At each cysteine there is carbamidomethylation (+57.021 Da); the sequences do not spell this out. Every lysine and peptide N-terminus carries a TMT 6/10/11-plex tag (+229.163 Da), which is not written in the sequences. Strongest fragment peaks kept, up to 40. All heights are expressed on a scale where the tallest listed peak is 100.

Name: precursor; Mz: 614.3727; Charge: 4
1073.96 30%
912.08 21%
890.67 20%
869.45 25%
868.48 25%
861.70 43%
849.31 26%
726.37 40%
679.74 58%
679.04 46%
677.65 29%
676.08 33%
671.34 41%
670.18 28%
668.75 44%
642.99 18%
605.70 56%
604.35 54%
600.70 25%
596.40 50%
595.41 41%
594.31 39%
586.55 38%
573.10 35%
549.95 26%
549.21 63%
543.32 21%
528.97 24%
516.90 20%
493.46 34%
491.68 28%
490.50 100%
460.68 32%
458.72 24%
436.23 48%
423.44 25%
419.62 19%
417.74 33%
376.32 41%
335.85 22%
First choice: GAQLAAENLGISLASLLLNK
ID confidence: probable, 90%
Mods: only the fixed ones; Formula: C104[13C]8H194N26[15N]2O32; Calculated mass: 2453.4623 Da; Precursor mass error: -0.2 ppm; Matched intensity: 17%; Cleavages seen: 4 of 19; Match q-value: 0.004; Protein's organism: Mus musculus; Precursor neutral mass: 2453.462 Da
Fragment ions: y1+ = 376.32, y2+ = 490.50, y11++ = 679.74, b5++ = 335.85, y2+ isotope = 491.68

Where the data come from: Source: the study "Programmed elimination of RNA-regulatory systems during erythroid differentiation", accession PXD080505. Species in the dataset: Homo sapiens and Mus musculus. Conditions of this sample: material: sorted blood reticulocytes; method: TMT multiplexed, SPS-MS3 with FAIMS; fraction: BPRP fraction 01. The digestion used trypsin. Fragmentation by CID. Fragment m/z values are accurate only to about 0.5.